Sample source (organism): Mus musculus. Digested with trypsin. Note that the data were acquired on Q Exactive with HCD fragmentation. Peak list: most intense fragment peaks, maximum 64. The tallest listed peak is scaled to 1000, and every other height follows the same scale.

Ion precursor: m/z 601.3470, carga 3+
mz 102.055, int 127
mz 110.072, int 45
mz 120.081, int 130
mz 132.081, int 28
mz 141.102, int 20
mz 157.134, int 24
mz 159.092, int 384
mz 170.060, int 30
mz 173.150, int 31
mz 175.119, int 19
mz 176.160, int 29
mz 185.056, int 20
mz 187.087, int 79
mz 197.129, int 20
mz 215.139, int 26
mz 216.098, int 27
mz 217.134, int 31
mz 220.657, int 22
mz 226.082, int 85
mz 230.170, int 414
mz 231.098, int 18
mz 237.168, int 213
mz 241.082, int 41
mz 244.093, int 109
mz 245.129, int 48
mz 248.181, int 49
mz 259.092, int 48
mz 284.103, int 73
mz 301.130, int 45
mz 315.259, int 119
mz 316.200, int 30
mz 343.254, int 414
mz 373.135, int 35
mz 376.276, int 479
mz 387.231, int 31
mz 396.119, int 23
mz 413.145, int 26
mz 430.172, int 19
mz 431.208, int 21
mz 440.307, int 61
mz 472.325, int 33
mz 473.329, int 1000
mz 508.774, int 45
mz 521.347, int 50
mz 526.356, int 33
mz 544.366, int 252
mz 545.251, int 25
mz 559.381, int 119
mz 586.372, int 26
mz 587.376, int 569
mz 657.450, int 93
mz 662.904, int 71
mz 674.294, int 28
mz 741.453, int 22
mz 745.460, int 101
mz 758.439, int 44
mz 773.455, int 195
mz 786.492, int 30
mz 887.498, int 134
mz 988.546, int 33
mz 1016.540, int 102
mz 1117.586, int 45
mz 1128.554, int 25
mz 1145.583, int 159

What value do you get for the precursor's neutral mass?
With 1.00728 as the proton mass, (m/z − 1.00728) × 3 = 1801.019 Da.

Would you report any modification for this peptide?
Yes, the following: a TMT 6/10/11-plex tag on the N-terminus and a TMT 6/10/11-plex tag on K11.

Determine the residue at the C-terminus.
Lysine, written K.

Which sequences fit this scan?
[TMT6plex]-LPFWNEEIAPK[TMT6plex]
Posterior probability: 99%
Alternatives: nothing close

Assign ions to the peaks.
y2 = 473.329 | b3 = 587.376 | y1 = 376.276 | b1 = 343.254 | cleaved tag = 230.170 | imm(W) = 159.092 | y3 = 544.366 | y2++ = 237.168 | b4 = 773.455 | b7 = 1145.583 | b5 = 887.498 | imm(F) = 120.081 | imm(E) = 102.055 | a1 = 315.259 | a3 = 559.381 | internal NE = 244.093 | b6 = 1016.540 | a4 = 745.460 | y4 = 657.450 | internal NE-H2O = 226.082 | b2 = 440.307 | internal PF = 245.129 | internal EE = 259.092 | internal WN = 301.130 | a7 = 1117.586 | internal EE-H2O = 241.082 | internal NEE = 373.135 | y3-H2O = 526.356 | a6 = 988.546 | internal PF-CO = 217.134 | y5 = 786.492 | internal PFWNE = 674.294 | internal NE-CO = 216.098 | b7-NH3 = 1128.554 | internal PFWN = 545.251 | internal PFW = 431.208 | internal WNE = 430.172 | internal EE-CO = 231.098

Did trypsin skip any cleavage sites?
No, none.

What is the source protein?
Phosphoglycerate mutase 2 (Pgam2, O70250), residues 164 to 174.

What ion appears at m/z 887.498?
That's b5 at m/z 887.498, in other words the first 5 residues (LPFWN), charge 1+.

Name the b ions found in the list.
b1, b2, b3, b4, b5, b6 and b7.